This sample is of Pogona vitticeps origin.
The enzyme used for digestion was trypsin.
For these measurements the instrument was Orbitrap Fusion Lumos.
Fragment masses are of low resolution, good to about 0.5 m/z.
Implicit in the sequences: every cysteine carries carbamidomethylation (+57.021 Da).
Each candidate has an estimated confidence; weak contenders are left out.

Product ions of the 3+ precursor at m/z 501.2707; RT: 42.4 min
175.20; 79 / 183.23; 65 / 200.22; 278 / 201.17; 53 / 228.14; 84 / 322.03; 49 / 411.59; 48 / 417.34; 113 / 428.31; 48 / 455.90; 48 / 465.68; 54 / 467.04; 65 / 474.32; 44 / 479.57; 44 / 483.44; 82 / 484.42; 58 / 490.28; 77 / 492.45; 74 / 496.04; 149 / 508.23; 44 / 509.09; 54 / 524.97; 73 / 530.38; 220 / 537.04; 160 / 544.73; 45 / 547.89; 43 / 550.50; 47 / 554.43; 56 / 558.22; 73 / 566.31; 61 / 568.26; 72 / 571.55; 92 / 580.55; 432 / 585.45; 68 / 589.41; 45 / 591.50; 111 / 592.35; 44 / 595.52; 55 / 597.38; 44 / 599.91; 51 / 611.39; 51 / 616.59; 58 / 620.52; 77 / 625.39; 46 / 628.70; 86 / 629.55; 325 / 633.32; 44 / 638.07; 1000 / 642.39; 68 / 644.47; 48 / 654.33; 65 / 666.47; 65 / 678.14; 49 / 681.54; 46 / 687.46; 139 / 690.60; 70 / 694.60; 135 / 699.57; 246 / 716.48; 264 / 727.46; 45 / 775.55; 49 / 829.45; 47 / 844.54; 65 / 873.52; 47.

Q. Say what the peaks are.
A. 175.20: y1 +R, 417.34: y3 +LE, 530.38: y4 +L, 629.55: y5 +V, 716.48: y6 +S, 844.54: y7 +K, 537.04: y10++ +GGN, 580.55: y11++ +S, 638.07: y12++ +D, 694.60: y13++ +L, 228.14: b2 +NL, 873.52: b9, 599.91: b12++ +VLL, 571.55: y11-H2O++, 200.22: a2

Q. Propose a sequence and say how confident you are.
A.
1) NLDSGGNKSVLLER 99%

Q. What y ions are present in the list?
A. y1, y3, y4, y5, y6, y7, y10, y11, y12 and y13.